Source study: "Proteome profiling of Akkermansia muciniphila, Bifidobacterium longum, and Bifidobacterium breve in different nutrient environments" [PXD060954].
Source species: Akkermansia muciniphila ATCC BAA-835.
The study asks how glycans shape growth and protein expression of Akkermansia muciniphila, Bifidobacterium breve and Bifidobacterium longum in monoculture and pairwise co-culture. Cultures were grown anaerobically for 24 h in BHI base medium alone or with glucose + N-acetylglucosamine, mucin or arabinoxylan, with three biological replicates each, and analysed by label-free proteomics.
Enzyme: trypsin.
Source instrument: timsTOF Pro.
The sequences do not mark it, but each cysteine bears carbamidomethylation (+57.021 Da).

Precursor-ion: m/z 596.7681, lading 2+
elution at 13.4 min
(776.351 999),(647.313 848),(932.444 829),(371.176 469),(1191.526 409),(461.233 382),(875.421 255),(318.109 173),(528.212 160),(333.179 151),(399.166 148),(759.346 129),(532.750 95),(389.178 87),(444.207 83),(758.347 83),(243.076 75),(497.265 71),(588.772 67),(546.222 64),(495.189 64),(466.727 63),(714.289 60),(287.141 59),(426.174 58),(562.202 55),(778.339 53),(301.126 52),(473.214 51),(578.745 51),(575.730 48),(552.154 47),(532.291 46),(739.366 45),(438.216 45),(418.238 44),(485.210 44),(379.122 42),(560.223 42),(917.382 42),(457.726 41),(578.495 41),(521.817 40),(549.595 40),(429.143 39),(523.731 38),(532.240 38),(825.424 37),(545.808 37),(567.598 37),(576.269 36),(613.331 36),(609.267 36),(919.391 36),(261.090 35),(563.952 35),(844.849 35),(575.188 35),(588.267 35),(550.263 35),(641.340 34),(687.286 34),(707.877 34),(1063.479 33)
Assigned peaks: 243.076 b2-H2O, 261.090 b2, 318.109 b3, 333.179 y3, 399.166 b4-H2O, 438.216 y7++, 444.207 y4-NH3, 457.726 y8-H2O++, 461.233 y4, 466.727 y8++, 523.731 y9-NH3++, 528.212 b5-H2O, 532.240 y9++, 546.222 b5, 647.313 y5, 714.289 b6-H2O, 758.347 y6-H2O, 776.351 y6, 875.421 y7, 917.382 b8, 932.444 y8, 1063.479 y9
Shortlist:
1) EMGVEWQGEK 99%
Elemental formula: C51H77N13O18S
Explained intensity: 62%
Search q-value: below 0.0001
Protein: Uncharacterized protein (Amuc_1985, B2UNT0)
Organism: Akkermansia muciniphila
Observed mass: 1191.522 Da
Order not fixed by the main ion series: E9-K10